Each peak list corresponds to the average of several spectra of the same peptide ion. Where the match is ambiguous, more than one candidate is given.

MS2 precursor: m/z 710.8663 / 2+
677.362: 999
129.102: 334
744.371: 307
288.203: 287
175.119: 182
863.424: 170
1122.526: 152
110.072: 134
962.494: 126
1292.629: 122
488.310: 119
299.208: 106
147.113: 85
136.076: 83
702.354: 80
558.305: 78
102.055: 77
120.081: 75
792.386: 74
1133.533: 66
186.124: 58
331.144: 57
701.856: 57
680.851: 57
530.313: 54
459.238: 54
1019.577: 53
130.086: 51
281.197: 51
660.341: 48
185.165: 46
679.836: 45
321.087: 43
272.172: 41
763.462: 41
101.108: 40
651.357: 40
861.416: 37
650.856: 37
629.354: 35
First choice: KGIC(+57.02)VADPYEIR
Est. probability: 0.99
Other candidates: n/a
Modified residues: carbamidomethylation on C4
Chemical formula: C62H101N17O19S
Cleavages seen: 9 of 11
From protein: Complement C3 (C3, P01027)
Protein's organism: Mus musculus
Peak assignments:
ion	m/z
y5+	677.362
b7+	744.371
y2+	288.203
y1+	175.119
y7+	863.424
y9+	1122.526
y8+	962.494
y11+	1292.629
b3+	299.208
immonium Y	136.076
prec-NH3++	702.354
b5+	558.305
immonium E	102.055
y6+	792.386
b10+	1133.533
b2+	186.124
int(GIC(+57.02))	331.144
prec-H2O++	701.856
a5+	530.313
b4+	459.238
b3-H2O+	281.197
y5-NH3+	660.341
a1+	101.108

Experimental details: In terms of species, the sample is from Mus musculus. Dissociation method: HCD.